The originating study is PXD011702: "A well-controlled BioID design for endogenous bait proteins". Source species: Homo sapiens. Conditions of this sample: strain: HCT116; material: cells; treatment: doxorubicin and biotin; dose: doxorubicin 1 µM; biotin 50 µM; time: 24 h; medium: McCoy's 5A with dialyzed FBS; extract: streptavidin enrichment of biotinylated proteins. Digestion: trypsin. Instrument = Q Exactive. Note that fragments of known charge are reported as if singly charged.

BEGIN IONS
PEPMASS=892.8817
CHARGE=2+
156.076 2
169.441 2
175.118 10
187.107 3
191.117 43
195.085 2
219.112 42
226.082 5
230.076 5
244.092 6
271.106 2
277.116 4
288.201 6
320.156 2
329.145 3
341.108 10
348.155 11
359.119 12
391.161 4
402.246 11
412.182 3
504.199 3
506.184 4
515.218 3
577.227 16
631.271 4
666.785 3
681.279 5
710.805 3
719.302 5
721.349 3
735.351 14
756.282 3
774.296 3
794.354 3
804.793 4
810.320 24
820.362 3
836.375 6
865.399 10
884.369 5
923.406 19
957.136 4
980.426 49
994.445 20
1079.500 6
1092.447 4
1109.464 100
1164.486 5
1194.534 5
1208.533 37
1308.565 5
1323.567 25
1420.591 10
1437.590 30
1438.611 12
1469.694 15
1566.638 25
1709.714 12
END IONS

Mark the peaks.
y(7) (1109.464) | a(2) (191.117) | b(2) (219.112) | y(8) (1208.533) | y(10) (1437.590) | y(11) (1566.638) | y(9) (1323.567) | y(4) (810.320) | y(6) (994.445) | y(5) (923.406) | b(5) (577.227) | int END (359.119) | y(3) (402.246) | b(3) (348.155) | y(1) (175.118) | int END-H2O (341.108) | y(10)-NH3 (1420.591) | y(2) (288.201) | int EN (244.092) | int ND (230.076) | precursor-NH3^2+ (884.369) | int EN-H2O (226.082) | y(10)^2+ (719.302) | int FE (277.116) | y(7)-NH3 (1092.447) | int FEND (506.184) | int FEN (391.161) | y(10)-NH3^2+ (710.805) | int NDV (329.145) | b(7)-NH3 (774.296) | a(3) (320.156)

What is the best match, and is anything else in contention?
AFENDVDALC[Glutathione]NLR
Confidence: fairly confident, 90%

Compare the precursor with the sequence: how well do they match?
Theoretical m/z 892.8825; mass error -0.9 ppm.

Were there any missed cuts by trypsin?
Zero.

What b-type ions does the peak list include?
b2, b3 and b5.